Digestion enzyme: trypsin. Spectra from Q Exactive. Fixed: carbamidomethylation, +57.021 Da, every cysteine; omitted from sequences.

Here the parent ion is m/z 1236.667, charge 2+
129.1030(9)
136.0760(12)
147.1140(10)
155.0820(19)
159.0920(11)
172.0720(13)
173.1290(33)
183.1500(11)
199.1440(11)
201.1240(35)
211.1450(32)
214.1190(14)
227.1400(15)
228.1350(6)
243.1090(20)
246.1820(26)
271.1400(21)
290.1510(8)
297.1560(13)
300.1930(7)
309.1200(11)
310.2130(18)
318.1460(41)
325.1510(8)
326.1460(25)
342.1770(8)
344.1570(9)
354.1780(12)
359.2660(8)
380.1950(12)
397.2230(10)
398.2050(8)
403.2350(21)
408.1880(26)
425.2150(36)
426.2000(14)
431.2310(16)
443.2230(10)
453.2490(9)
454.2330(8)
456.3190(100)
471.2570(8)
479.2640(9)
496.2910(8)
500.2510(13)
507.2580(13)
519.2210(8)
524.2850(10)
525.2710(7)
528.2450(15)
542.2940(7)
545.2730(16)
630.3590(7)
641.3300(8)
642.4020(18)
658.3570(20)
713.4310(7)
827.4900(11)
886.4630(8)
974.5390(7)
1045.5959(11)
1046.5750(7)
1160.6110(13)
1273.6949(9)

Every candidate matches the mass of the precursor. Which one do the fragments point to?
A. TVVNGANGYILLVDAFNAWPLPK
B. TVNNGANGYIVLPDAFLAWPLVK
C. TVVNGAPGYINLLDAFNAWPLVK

Option C: TVVNGAPGYINLLDAFNAWPLVK. A count of matched b and y ions gives 5 for A, 7 for B and 13 for C.

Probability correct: 99%
Peak labels: 147.1140: y1; 246.1820: y2; 359.2660: y3; 456.3190: y4; 642.4020: y5; 713.4310: y6; 974.5390: y8; 1160.6110: y10; 1273.6949: y11; 201.1240: b2; 300.1930: b3; 471.2570: b5; 542.2940: b6; 129.1030: y1-H2O; 453.2490: b5-H2O; 454.2330: b5-NH3; 524.2850: b6-H2O; 525.2710: b6-NH3; 173.1290: a2; 243.1090: internal-NGA; 271.1400: internal-VNG; 310.2130: internal-PLV; 318.1460: internal-PGY; 342.1770: internal-VNGA; 397.2230: internal-WPL; 431.2310: internal-PGYI; 496.2910: internal-WPLV; 545.2730: internal-PGYIN; 658.3570: internal-PGYINL; 136.0760: immonium Y; 159.0920: immonium W